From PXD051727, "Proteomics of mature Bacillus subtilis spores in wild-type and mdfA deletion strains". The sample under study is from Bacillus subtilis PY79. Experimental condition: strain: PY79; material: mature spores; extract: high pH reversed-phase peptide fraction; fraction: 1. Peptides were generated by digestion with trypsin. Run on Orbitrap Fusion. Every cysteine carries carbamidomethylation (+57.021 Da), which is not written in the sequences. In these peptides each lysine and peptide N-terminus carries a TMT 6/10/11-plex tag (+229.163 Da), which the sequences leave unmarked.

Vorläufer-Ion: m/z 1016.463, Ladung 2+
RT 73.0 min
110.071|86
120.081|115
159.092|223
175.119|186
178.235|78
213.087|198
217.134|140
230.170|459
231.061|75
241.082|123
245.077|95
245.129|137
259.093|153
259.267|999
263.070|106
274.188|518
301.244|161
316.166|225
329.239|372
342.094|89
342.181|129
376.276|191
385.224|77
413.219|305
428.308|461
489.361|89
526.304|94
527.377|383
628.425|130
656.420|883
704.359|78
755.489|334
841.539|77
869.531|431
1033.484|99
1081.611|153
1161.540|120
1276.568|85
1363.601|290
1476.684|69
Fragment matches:
159.09: Imm-W
230.17: tag ion
259.09: y(2)-18
301.24: a(1)
329.24: b(1)
428.31: b(2)
527.38: b(3)
628.43: a(4)
656.42: b(4)
755.49: b(5)
841.54: a(6)
869.53: b(6)
1081.61: b(8)
Proposed sequence: VVVEVNPDWEEDDEE
Confidence in the match: 99%
Formula: C85[13C]4H131N18[15N]O35
Explained intensity: 47%
Source protein: Spore coat protein E (cotE, P14016)
Termini: one end was not made by the enzyme
Residues whose order the peaks leave open: P7-D8, W9-E15